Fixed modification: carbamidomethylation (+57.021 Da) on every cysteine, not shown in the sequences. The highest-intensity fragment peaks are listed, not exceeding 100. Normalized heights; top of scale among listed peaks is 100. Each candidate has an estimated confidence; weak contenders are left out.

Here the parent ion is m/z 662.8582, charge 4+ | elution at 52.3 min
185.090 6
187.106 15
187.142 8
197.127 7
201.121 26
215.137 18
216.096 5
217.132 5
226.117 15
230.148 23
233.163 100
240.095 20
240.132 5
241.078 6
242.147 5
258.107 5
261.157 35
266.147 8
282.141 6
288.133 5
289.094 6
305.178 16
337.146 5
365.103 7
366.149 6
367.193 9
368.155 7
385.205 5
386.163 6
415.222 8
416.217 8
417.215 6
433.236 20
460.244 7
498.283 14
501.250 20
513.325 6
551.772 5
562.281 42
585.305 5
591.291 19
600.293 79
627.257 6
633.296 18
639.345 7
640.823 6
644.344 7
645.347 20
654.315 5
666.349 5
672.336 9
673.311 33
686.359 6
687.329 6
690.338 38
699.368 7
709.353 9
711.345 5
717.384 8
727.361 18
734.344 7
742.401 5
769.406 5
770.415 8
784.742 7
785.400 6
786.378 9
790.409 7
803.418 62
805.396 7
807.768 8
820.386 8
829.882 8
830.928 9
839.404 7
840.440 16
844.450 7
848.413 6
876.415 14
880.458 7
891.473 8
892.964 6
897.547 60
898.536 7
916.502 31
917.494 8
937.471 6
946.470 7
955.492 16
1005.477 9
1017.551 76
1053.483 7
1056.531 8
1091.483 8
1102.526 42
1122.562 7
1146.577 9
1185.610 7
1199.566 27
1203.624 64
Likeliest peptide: FLEQQNKVLDTKWTLLQEQGTK via the M+1 peak (85%)
Modified residues: none
Peak annotations: a_2+ = 233.163, y_9+ = 1017.551, y_10+ = 1203.624, y_7+ = 803.418, y_5+ = 562.281, y_6+ = 690.338, b_2+ = 261.157, y_6-NH3+ = 673.311, y_8+ = 916.502, y_2-H2O+ = 230.148, y_4+ = 433.236, y_3+ = 305.178, y_4-H2O+ = 415.222, y_10-H2O+ = 1185.610, internal-EQQ-H2O = 368.155, y_7-H2O+ = 785.400, internal-EQQ = 386.163

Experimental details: Biological source: Homo sapiens. Protease used: trypsin. Dissociation method: HCD.